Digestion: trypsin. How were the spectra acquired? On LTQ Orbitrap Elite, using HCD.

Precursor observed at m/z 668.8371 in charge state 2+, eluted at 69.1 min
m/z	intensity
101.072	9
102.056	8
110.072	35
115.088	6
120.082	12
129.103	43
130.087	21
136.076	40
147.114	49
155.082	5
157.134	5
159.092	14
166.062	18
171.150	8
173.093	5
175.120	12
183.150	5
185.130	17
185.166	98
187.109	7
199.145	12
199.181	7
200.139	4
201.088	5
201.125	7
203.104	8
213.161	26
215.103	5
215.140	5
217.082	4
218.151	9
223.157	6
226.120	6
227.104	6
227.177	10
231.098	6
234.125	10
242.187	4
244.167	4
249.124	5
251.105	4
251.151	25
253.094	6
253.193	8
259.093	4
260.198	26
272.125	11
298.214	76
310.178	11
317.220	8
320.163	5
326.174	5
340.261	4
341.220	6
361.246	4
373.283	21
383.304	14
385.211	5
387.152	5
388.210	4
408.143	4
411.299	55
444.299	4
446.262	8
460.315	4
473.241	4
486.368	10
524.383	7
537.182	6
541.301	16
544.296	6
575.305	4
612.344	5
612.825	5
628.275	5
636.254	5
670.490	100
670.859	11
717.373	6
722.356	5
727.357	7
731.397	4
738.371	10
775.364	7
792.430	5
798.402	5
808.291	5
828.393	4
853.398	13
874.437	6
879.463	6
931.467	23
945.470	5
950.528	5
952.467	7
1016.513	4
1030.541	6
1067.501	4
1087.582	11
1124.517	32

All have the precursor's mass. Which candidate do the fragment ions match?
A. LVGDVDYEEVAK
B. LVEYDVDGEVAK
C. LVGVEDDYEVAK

Choice A (LVGDVDYEEVAK). Matched b and y fragment ions: 12 for A, 7 for B and 7 for C.

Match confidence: 99%
Matched peaks: 102.056 imm. E | 129.103 y1-H2O+ | 130.087 y1-NH3+ | 136.076 imm. Y | 147.114 y1+ | 185.166 a2+ | 200.139 y2-H2O+ | 201.125 y2-NH3+ | 213.161 b2+ | 218.151 y2+ | 242.187 a3+ | 272.125 int. VGD | 317.220 y3+ | 385.211 b4+ | 387.152 int. GDVD | 408.143 int. DYE | 446.262 y4+ | 537.182 int. DYEE | 575.305 y5+ | 738.371 y6+ | 853.398 y7+ | 952.467 y8+ | 1067.501 y9+ | 1124.517 y10+
Looks chimeric with: IHHDFLDVTIK, charge 2, m/z 669.37; its peaks: 251.151 b2+ | 260.198 y2+ | 361.246 y3+ | 388.210 b3+ | 460.315 y4+ | 950.528 y8+ | 1087.582 y9+